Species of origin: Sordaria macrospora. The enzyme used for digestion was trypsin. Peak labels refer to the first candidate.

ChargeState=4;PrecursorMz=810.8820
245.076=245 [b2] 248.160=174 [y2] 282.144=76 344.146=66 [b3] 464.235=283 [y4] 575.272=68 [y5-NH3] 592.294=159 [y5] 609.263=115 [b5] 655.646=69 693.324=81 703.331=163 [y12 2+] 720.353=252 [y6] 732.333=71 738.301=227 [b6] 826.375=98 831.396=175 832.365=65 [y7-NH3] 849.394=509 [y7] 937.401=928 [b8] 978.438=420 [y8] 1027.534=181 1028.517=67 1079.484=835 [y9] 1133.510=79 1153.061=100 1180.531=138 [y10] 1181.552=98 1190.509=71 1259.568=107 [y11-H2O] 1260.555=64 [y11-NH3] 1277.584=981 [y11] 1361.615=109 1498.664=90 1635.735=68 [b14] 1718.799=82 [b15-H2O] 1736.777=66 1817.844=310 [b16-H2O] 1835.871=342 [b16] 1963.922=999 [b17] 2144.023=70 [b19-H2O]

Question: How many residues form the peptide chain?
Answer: The peptide has 28 residues.

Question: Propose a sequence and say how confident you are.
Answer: DEVQHEAQPVVEHHTVQPTTEEQQSETK
Posterior probability: 99%
Competing matches: none found

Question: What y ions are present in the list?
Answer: y2, y4, y5, y6, y7, y8, y9, y10, y11 and y12.

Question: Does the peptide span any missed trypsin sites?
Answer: No.